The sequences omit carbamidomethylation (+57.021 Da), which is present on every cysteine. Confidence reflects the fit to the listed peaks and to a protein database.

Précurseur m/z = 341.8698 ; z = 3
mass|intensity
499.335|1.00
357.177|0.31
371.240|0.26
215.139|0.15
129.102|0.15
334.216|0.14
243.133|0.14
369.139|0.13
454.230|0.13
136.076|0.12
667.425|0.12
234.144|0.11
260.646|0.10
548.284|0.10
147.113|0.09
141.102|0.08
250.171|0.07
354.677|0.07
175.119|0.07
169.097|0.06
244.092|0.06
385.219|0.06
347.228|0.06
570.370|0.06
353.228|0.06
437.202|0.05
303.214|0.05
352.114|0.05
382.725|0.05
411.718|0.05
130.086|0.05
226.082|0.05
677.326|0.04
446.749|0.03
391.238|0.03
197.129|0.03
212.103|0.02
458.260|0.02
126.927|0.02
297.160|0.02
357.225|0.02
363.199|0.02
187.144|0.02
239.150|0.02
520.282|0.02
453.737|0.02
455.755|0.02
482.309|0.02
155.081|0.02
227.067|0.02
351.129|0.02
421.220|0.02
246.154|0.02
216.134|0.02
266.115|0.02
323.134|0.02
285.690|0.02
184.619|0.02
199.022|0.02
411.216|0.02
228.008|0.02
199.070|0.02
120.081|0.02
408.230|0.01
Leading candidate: LENPAPVRK (prob. 0.99)
Modifications: none
Chemical formula: C45H78N14O13
Monoisotopic mass: 1022.5873 Da
Precursor mass error: +0.3 ppm
Cleavages seen: 7 of 8
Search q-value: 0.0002
From protein: 60S ribosomal protein L3 (RPL3, A0A2B4SA54)
Organism: Stylophora pistillata
Order taken from the database: P6-V7
Fragment annotation: y1 at 147.11, y2 at 303.21, y4 at 499.34, y4++ at 250.17, y5 at 570.37, y5++ at 285.69, y6 at 667.43, y6++ at 334.22, y7++ at 391.24, y8++ at 455.76, b2 at 243.13, b3 at 357.18, b4 at 454.23, y1-H2O at 129.10, y1-NH3 at 130.09, y4-NH3 at 482.31, y7-NH3++ at 382.73, y8-H2O++ at 446.75, b4-NH3 at 437.20, a2 at 215.14, internal-PA-CO at 141.10, internal-PA at 169.10, internal-PV at 197.13, internal-NP at 212.10, internal-EN-H2O at 226.08, internal-EN at 244.09, internal-PVR at 353.23

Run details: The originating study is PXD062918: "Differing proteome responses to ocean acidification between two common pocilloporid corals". The sample was obtained from Stylophora pistillata. Conditions of this sample: material: whole body tissue; treatment: seawater pCO2 ~940 ppm; time: 62 days; medium: seawater at 28 C; method: Q Exactive HF, label-free. Proteolysis was carried out with trypsin. Fragmentation method: HCD.